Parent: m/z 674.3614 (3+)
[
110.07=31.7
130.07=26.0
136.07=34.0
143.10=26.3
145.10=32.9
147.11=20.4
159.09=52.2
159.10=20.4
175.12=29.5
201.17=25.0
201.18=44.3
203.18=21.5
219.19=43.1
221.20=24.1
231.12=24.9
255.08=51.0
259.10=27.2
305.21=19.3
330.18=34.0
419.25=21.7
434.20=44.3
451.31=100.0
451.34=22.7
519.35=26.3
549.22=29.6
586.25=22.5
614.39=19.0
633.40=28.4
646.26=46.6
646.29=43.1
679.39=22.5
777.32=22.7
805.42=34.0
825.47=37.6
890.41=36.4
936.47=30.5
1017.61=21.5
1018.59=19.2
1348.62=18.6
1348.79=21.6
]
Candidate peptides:
  (itraq8)-GATGVDMFLPNYK(itraq8) | probable, 90%
Modifications: an iTRAQ 8-plex tag on the N-terminus and an iTRAQ 8-plex tag on K13 | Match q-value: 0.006 | Order taken from the database: G1-D6, F8-L9, P10-N11
What each peak is:
| m/z | ion |
|---|---|
| 136.07 | imm. Y |
| 305.21 | cleaved tag |
| 451.31 | y1 |
| 614.39 | y2 |
| 805.42 | b6 |
| 825.47 | y4 |
| 936.47 | b7 |

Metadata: Origin (species): Arachis hypogaea. Experimental condition: run type: fraction series; material: shell; extract: high-pH reversed-phase peptide fraction; itraq channels: mixed treatment conditions. Protease: trypsin. Acquired on TripleTOF 5600.